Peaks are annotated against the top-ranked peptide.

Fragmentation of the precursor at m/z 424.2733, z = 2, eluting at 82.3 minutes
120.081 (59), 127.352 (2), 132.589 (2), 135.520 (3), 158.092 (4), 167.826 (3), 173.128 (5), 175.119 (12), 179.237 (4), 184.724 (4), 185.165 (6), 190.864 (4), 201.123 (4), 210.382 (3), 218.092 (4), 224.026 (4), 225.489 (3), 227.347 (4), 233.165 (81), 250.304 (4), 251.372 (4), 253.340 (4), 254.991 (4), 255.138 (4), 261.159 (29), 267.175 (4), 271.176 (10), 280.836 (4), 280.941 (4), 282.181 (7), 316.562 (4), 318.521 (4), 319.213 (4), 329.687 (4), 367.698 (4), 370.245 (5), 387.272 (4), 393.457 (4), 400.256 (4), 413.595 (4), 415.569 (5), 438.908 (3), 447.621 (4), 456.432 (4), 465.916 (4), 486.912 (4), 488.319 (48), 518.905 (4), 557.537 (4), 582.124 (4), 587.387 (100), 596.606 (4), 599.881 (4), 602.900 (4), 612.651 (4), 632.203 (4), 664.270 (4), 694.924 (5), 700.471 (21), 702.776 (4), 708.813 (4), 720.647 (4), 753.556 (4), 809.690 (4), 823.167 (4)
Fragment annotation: 587.39 -> y5+ | 233.17 -> a2+ | 120.08 -> imm(F) | 488.32 -> y4+ | 261.16 -> b2+ | 700.47 -> y6+ | 175.12 -> y1+ | 271.18 -> y2-NH3+ | 370.25 -> y3-NH3+ | 173.13 -> int(VT-CO) | 201.12 -> int(VT) | 387.27 -> y3+ | 158.09 -> y1-NH3+
Match: FLVTVIR (confidence 0.99)
Modifications: none
Elemental formula: C41H70N10O9
Monoisotopic mass: 846.5327 Da
Mass error: -0.8 ppm
Species: Chlamydomonas reinhardtii
Residues whose order the peaks leave open: V5-I6

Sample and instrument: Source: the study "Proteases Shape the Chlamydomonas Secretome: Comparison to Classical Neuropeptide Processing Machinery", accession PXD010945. The sample was taken from Chlamydomonas reinhardtii. Sample details: material: soluble secretome of mating gametes; extract: SDS-PAGE gel slice, tryptic digest. The peptides come from proteins digested with trypsin. The mass spectrometer was Orbitrap Fusion.